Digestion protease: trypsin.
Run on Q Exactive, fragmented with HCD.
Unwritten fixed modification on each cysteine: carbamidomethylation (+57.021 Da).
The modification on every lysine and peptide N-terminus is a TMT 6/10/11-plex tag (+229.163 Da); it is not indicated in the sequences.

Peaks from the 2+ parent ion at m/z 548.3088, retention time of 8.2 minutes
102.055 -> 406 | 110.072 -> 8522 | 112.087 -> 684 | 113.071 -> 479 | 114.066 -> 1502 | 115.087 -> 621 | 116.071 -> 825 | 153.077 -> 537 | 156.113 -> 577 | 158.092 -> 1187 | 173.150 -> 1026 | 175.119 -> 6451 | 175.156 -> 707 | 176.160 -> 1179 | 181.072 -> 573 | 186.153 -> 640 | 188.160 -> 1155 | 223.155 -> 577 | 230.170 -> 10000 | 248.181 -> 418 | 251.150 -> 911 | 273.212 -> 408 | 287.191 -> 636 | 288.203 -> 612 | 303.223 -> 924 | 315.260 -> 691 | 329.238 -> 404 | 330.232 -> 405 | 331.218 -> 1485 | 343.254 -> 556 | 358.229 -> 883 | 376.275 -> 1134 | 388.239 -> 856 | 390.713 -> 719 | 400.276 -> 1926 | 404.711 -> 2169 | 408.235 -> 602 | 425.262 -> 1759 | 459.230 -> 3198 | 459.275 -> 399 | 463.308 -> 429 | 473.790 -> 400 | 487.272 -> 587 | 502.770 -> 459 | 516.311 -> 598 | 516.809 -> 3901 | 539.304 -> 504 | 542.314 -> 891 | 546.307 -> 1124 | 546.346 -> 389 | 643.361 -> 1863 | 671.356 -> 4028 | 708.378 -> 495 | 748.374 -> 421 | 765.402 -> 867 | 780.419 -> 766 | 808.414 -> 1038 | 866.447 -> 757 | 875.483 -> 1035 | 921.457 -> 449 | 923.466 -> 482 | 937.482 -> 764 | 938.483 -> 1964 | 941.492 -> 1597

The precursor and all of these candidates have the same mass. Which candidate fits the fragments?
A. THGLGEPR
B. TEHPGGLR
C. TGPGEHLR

C; TGPGEHLR. b and y ions with a match: 3 for A, 6 for B and 11 for C.

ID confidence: 0.95
Ion assignments: 230.170 -> intact tag, 110.072 -> imm(H), 175.119 -> y1, 671.356 -> b5, 404.711 -> b6 2+, 643.361 -> a5, 425.262 -> y3, 331.218 -> b1, 158.092 -> y1-NH3, 808.414 -> b6, 303.223 -> a1, 542.314 -> b4, 765.402 -> y7, 388.239 -> b2, 780.419 -> a6, 112.087 -> imm(R-NH3), 288.203 -> y2, 408.235 -> y3-NH3, 539.304 -> prec-H2O 2+, 708.378 -> y6, 748.374 -> y7-NH3, 102.055 -> imm(E)